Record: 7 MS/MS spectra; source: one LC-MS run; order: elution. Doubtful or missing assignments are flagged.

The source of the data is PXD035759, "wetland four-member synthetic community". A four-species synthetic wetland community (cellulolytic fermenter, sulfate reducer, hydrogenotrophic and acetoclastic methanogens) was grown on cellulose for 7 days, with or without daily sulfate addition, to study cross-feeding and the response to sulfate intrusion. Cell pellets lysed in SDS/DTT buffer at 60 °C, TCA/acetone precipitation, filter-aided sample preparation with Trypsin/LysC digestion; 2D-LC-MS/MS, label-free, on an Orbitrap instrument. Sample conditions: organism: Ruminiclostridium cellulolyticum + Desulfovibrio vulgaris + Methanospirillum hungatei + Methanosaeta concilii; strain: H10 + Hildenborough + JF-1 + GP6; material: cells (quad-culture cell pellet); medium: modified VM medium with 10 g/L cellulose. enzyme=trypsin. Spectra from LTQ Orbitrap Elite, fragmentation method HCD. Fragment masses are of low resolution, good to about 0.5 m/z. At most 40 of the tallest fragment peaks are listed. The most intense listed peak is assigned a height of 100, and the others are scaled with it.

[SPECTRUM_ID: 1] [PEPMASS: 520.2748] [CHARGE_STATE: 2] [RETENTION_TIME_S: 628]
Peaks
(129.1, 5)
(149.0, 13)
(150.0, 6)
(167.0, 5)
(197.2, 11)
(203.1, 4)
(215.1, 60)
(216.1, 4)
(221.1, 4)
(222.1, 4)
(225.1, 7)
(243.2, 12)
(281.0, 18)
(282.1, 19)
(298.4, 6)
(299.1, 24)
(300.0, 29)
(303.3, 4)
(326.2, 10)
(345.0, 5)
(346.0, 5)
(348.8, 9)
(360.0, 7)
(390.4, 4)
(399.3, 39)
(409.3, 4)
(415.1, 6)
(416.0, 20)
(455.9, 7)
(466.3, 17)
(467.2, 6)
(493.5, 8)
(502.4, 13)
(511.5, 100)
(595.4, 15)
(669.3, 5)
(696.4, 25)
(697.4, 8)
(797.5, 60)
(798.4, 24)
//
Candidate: EITTEYRK
Probability correct: 98%
Elemental formula: C45H74N12O16
Backbone bonds with an ion: 6 of 7
Protein's organism: Ruminiclostridium cellulolyticum
Ion assignments: y1-H2O 129.1; a2 215.1; b2-H2O 225.1; b2 243.2; y4++ 298.4; y2 303.3; b3-H2O 326.2; y5++ 348.8; y6++ 399.3; y7++ 455.9; y3 466.3; y3 13C 467.2; precursor-H2O++ 511.5; y4 595.4; y5 696.4; y5 13C 697.4; y6 797.5; y6 13C 798.4

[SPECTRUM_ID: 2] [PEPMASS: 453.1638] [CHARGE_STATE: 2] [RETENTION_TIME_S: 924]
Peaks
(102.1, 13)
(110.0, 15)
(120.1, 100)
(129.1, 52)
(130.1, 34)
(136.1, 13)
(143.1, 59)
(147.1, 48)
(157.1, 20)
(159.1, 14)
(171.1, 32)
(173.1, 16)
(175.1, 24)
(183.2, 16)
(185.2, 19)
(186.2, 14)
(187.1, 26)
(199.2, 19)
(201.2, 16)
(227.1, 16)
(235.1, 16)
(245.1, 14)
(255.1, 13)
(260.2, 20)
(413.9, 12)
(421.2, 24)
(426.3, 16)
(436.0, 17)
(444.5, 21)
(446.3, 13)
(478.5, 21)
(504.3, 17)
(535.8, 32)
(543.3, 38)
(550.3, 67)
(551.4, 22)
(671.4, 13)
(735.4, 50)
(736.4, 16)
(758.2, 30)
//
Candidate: unknown

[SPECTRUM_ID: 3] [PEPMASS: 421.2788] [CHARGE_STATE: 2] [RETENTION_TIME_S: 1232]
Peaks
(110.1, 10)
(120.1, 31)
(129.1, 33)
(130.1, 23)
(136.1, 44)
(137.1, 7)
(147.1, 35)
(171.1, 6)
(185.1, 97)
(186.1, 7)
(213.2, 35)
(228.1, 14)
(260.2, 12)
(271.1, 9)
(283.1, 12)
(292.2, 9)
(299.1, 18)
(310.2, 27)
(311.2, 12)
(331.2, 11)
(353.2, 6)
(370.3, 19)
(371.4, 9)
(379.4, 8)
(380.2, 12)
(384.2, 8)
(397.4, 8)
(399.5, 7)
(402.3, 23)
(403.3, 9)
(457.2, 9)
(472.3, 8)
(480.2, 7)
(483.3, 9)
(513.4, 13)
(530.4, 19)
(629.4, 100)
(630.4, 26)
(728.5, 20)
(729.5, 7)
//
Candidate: LVVQAALK
Probability correct: 99%
Elemental formula: C39H72N10O10
Backbone bonds with an ion: 7 of 7
Protein's organism: Ruminiclostridium cellulolyticum
Ion assignments: y1-H2O 129.1; y1 147.1; a2 185.1; b2 213.2; y2 260.2; y3 331.2; y4-H2O 384.2; y4 402.3; a5 483.3; y5-NH3 513.4; y5 530.4; y6 629.4; y6 13C 630.4; y7 728.5; y7 13C 729.5

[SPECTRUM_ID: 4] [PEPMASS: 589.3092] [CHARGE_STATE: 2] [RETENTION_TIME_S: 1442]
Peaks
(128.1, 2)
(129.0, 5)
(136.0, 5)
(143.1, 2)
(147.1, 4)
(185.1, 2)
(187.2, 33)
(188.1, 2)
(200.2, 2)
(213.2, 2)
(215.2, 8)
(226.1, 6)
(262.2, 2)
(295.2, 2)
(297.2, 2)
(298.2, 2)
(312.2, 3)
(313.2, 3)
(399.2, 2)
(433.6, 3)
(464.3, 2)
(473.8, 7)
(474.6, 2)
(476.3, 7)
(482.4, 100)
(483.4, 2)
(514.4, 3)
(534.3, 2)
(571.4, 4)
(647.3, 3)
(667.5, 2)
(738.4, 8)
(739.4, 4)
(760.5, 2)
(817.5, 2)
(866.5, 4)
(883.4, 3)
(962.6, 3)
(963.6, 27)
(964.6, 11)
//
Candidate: TIPQAEYLDK
Probability correct: 90%
Elemental formula: C53H84N12O18
Backbone bonds with an ion: 5 of 9
Protein's organism: Ruminiclostridium cellulolyticum
Ion assignments: imm Y 136.0; y1 147.1; a2 187.2; b2 215.2; y2 262.2; b3-NH3 295.2; b3 312.2; y8++ 482.4; y6 738.4; y6 13C 739.4; y7 866.5; y8 963.6; y8 13C 964.6

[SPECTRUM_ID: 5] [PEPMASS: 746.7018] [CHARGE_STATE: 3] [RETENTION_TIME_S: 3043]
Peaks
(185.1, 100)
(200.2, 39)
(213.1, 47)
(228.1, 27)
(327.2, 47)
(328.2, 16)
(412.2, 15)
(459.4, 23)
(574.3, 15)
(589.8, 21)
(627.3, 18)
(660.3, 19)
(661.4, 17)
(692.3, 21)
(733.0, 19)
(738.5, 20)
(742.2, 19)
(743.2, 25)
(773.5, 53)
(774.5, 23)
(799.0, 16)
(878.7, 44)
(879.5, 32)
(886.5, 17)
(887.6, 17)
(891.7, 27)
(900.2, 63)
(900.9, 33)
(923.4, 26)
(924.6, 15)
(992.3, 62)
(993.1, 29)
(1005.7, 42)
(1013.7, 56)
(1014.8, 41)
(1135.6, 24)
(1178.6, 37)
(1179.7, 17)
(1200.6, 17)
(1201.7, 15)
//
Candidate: no reliable match

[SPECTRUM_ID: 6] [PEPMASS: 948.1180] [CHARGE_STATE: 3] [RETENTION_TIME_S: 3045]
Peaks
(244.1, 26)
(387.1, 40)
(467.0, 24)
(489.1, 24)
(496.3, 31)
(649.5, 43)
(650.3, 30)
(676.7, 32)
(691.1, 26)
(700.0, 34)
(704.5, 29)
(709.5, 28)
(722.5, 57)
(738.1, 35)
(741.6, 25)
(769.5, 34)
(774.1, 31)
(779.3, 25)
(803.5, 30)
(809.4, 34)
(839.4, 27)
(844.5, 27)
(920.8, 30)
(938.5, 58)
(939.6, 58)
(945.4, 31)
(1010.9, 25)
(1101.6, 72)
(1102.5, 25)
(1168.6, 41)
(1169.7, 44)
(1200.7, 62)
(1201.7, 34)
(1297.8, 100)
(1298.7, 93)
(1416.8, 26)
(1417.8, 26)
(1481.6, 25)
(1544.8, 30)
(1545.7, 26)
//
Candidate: unknown

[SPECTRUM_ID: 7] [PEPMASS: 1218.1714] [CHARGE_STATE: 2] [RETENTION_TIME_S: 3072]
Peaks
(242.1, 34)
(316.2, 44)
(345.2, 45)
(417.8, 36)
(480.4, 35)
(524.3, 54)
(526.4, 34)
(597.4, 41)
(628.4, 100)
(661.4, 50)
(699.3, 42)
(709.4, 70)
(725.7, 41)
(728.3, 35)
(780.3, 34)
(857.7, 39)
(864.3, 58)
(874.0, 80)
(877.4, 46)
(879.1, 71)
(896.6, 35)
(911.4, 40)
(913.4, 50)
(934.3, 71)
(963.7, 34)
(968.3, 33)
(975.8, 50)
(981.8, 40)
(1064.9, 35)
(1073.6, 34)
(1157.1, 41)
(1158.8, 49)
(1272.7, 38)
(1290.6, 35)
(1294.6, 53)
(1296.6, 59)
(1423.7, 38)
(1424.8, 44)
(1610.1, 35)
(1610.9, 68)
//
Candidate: LAGLGTDVVSVEPIQVDNPLLSAK
Probability correct: 90%
Elemental formula: C108H183N27O36
Backbone bonds with an ion: 6 of 23
Protein's organism: Ruminiclostridium cellulolyticum
Ion assignments: b3 242.1; y6 or b7 628.4; b8-H2O 709.4; y8 857.7; b10 913.4; y12 1294.6; y13 1423.7; y15 1610.1